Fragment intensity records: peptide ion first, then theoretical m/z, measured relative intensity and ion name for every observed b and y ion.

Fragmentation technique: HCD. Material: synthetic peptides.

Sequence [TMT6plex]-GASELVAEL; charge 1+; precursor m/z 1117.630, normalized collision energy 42
BEGIN PEAKS
574.30/1.00 "b4"
445.26/0.33 "b3"
687.39/0.27 "b5"
358.23/0.24 "b2"
287.19/0.20 "b1"
786.46/0.07 "b6"
857.49/0.01 "b7"
END PEAKS

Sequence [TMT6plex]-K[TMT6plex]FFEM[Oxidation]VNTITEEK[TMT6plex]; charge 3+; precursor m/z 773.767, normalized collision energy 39
BEGIN PEAKS
505.81/1.00 "b4^2"
735.41/0.73 "y4"
376.28/0.51 "y1"
505.32/0.50 "y2"
579.33/0.36 "b5^2"
634.36/0.30 "y3"
736.40/0.26 "b8^2"
441.29/0.20 "b3^2"
685.88/0.20 "b7^2"
848.49/0.18 "y5"
367.75/0.12 "b2^2"
587.43/0.12 "b1"
949.54/0.11 "y6"
1010.61/0.10 "b4"
1063.58/0.10 "y7"
294.22/0.09 "b1^2"
628.86/0.09 "b6^2"
734.50/0.03 "b2"
881.56/0.03 "b3"
1162.65/0.02 "y8"
1157.64/0.01 "b5"
END PEAKS

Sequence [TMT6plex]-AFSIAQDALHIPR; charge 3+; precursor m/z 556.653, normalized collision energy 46
BEGIN PEAKS
535.31/1.00 "b3"
272.17/0.61 "y2"
448.28/0.46 "b2"
648.39/0.36 "b4"
301.21/0.34 "b1"
175.12/0.31 "y1"
522.31/0.27 "y4"
385.26/0.22 "y3"
261.66/0.15 "y4^2"
719.43/0.15 "b5"
706.44/0.13 "y6"
635.40/0.09 "y5"
962.51/0.08 "b7"
821.46/0.07 "y7"
847.49/0.02 "b6"
949.52/0.02 "y8"
1020.56/0.02 "y9"
1033.55/0.02 "b8"
END PEAKS

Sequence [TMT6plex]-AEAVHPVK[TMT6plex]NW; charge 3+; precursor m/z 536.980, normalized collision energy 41
BEGIN PEAKS
501.29/1.00 "b3"
600.36/0.71 "b4"
430.25/0.35 "b2"
676.40/0.20 "y3"
872.52/0.18 "y5"
775.47/0.09 "y4"
737.41/0.08 "b5"
301.21/0.05 "b1"
369.21/0.05 "b5^2"
436.76/0.02 "y5^2"
417.74/0.01 "b6^2"
END PEAKS

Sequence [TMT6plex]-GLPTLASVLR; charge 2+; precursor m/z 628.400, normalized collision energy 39
BEGIN PEAKS
856.53/1.00 "y8"
400.28/0.91 "b2"
175.12/0.88 "y1"
287.19/0.75 "b1"
869.53/0.47 "b7"
598.38/0.36 "b4"
711.46/0.29 "b5"
782.50/0.23 "b6"
968.60/0.20 "b8"
969.61/0.18 "y9"
288.20/0.15 "y2"
1081.68/0.14 "b9"
545.34/0.11 "y5"
658.42/0.07 "y6"
759.47/0.07 "y7"
474.30/0.06 "y4"
387.27/0.04 "y3"
428.77/0.03 "y8^2"
497.33/0.02 "b3"
END PEAKS